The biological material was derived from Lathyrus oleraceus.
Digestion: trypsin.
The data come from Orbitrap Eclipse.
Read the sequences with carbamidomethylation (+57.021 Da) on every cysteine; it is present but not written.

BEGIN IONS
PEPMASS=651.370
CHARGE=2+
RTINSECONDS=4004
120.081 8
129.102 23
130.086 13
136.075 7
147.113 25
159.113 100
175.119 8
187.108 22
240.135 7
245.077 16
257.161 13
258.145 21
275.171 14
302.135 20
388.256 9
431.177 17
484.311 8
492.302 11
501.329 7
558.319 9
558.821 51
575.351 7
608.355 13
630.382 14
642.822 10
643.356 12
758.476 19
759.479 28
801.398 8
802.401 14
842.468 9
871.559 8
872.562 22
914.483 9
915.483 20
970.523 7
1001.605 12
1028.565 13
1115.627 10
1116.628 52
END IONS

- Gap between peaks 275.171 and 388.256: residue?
  Between the peaks lies a gap of 113.085, matching leucine or isoleucine (L/I), for which the residue mass is 113.084.

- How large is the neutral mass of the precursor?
  Evaluating 2 × (m/z − 1.00728) gives 1300.725 Da.

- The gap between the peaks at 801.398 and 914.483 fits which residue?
  Gap of 113.085 observed, consistent with residue mass 113.084 for leucine or isoleucine (L/I).

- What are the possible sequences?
  * SVDELKELLQK (very high, 99%)

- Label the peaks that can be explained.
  {"147.11": "y1 +K", "275.17": "y2 +Q", "388.26": "y3 +L", "630.38": "y5 +EL", "758.48": "y6 +K", "871.56": "y7 +L", "1115.63": "y9 +DE", "558.32": "y9²⁺", "187.11": "b2 +SV", "302.14": "b3 +D", "431.18": "b4 +E", "801.40": "b7 +LKE", "914.48": "b8 +L", "129.10": "y1-H2O", "130.09": "y1-NH3", "257.16": "y2-H2O", "258.15": "y2-NH3", "484.31": "y4-NH3", "159.11": "a2", "245.08": "internal DE"}

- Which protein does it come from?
  K(+) efflux antiporter 2 (KIW84_045189, A0A9D4XHX9, Pisum sativum), residues 122 to 132.

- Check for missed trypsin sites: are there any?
  1, on the C-terminal side of K6.

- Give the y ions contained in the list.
  y1, y2, y3, y5, y6, y7 and y9.

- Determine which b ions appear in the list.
  b2, b3, b4, b7 and b8.